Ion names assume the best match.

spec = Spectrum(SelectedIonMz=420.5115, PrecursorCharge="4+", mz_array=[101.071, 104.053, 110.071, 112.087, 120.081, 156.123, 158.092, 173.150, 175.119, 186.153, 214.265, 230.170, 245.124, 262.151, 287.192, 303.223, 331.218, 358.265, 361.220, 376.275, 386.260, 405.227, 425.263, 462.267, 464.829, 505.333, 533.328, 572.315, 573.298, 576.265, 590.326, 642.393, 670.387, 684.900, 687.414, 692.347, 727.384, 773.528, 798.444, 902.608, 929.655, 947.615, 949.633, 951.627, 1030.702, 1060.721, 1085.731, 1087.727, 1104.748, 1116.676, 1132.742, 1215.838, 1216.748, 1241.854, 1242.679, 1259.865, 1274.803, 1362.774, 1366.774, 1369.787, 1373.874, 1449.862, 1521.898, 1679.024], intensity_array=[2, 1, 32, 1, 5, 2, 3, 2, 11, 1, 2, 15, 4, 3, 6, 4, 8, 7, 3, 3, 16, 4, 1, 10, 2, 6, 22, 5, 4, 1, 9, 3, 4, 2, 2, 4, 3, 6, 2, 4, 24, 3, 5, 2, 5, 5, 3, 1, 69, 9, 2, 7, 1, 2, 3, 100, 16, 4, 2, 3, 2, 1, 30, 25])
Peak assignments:
175.119 → y1 +R
405.227 → y3 +VM
1274.803 → b5
1373.874 → b6 +V
158.092 → y1-NH3
1679.024 → prec
101.071 → immonium Q
104.053 → immonium M
112.087 → immonium R-NH3
230.170 → tag ion
Hits:
1) (tmt)-K(tmt)K(tmt)QSDVMR	high, 90%
Calculated mass: 1678.0168 Da | Precursor error: +0.0 ppm | Matched intensity: 15% | Backbone bonds with an ion: 3 of 7 | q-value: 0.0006 | Protein: Large ribosomal subunit protein eL15 (RPL15, P61313) | Position in protein: 13-20 | Species: Homo sapiens | Stretches of unproven order: K1-D5

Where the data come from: In terms of species, the sample is from Homo sapiens. Sample conditions: material: esophageal biopsy; multiplexed: Barrett's esophagus, paired adjacent normal and non-Barrett's control biopsies. The digest was prepared with trypsin. Spectra from Q Exactive HF-X. Peaks come from MaxQuant's processed lists, in which most multiply charged fragments are given as 1+.